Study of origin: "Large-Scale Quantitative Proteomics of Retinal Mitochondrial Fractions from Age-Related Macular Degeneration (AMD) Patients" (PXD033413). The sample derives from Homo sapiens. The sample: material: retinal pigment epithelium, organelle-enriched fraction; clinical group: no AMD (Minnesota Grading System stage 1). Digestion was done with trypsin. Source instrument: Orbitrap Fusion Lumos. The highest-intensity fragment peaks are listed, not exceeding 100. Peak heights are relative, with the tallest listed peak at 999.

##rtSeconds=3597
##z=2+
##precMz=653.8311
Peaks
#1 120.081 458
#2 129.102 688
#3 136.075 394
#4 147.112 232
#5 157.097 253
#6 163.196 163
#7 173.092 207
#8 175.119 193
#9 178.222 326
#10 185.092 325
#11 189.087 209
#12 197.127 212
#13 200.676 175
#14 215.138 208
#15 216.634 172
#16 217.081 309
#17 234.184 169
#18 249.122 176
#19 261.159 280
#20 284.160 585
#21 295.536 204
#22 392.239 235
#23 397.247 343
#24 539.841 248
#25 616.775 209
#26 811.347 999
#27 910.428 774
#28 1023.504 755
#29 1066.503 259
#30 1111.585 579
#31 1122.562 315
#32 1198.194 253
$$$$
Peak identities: F immonium at 120.081, a2 at 157.097, y1 at 175.119, b2 at 185.092, int PV at 197.127, b3 at 284.160, b4 at 397.247, y6 at 811.347, y7 at 910.428, y8 at 1023.504, y9 at 1122.562
ID: SPVLVFQC[+57.0215]NSR
Probability: 0.99
Molecular formula: C56H91N17O17S | Theoretical neutral mass: 1305.6500 Da | Cleavages seen: 5 of 10 | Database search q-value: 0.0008 | From protein: E3 ubiquitin-protein ligase parkin (PRKN, O60260) | Location: 246-256 | Observed mass: 1305.648 Da